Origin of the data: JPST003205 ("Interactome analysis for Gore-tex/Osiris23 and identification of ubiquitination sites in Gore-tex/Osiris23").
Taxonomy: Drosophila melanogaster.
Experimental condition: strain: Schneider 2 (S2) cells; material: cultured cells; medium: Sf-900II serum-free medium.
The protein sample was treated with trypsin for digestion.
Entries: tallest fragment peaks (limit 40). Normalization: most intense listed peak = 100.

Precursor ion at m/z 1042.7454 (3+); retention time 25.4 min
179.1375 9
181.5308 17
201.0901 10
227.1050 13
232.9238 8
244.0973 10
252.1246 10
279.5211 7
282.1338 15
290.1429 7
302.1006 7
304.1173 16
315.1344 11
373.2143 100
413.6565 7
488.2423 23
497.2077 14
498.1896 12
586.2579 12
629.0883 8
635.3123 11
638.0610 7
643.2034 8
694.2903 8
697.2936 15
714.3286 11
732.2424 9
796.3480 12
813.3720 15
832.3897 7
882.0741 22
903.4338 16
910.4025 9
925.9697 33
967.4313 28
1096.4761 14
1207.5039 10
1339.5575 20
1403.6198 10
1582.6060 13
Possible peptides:
1) AEAENAQVAGDDDEEDGADQEGM(ox)QFDPEK [90%]
PTMs: oxidation on M23
Mass error: -0.6 ppm
Cleavages seen: 11 of 28
From protein: Eukaryotic translation initiation factor 2 subunit 1 (eIF2alpha, P41374)
Protein's organism: Drosophila melanogaster
Stretches of unproven order: A1-E2, A3-A6, A9-A18, D19-Q20, M23-Q24, P27-K29
Labelled peaks:
- 373.21: y3
- 967.43: y8
- 488.24: y4
- 1339.56: y11
- 903.43: y8-CH4SO
- 697.29: y12-NH3(2+)
- 813.37: b8
- 1096.48: y9
- 497.21: b5-H2O
- 227.11: internal PE
- 796.35: b8-NH3
- 586.26: b6
- 498.19: b5-NH3
- 714.33: b7
- 315.13: internal AEN
- 635.31: y5
- 201.09: b2
- 1207.50: y10-NH3
- 1403.62: y13-CH4SO
- 244.10: internal EN
- 910.40: y7
- 302.10: internal EDG